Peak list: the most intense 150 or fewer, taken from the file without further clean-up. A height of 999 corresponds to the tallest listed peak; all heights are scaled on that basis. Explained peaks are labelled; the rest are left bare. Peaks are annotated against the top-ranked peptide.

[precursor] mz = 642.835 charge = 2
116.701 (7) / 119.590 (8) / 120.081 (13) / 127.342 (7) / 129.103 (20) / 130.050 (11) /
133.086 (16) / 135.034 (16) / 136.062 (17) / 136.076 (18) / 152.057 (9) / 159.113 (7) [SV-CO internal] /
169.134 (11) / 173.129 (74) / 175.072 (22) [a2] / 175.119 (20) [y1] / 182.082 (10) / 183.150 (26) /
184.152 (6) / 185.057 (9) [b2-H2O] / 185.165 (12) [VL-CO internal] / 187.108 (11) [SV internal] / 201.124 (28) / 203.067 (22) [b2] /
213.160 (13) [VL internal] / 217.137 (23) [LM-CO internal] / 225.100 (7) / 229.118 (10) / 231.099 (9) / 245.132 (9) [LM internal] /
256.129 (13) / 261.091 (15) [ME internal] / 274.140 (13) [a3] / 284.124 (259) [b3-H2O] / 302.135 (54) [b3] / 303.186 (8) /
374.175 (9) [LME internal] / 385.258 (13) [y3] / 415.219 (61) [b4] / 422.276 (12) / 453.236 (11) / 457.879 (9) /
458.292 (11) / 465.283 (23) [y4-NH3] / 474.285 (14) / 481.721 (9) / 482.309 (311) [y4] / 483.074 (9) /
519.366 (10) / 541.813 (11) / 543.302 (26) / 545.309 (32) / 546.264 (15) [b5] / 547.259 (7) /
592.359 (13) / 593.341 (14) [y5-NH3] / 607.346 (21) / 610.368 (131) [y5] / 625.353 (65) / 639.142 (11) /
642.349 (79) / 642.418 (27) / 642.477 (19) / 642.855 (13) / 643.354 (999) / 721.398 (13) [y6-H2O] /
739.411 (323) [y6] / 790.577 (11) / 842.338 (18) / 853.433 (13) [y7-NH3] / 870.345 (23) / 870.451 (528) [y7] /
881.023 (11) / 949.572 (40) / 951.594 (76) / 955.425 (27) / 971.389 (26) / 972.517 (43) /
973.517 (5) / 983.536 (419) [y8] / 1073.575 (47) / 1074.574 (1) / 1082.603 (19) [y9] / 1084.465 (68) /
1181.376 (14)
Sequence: DSVLMEQPPLR, very high
Molecular formula: C55H93N15O18S
Theoretical neutral mass: 1283.6544 Da
Explained intensity: 52%
Cleavages seen: 8 of 10
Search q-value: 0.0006
Source protein: Cytoplasmic dynein 1 heavy chain 1 (DYNC1H1, Q14204)
Taxon: Homo sapiens
Neutral mass: 1283.655 Da
Residues whose order the peaks leave open: D1-S2, P9-L10

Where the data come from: Organism(s): Homo sapiens. The sample: material: primary tumor tissue (colon); clinical group: colorectal adenocarcinoma; extract: HLA class I peptides (W6/32 immunoprecipitation). Note that the peptides were measured with no protease digestion. The data come from Orbitrap Ascend.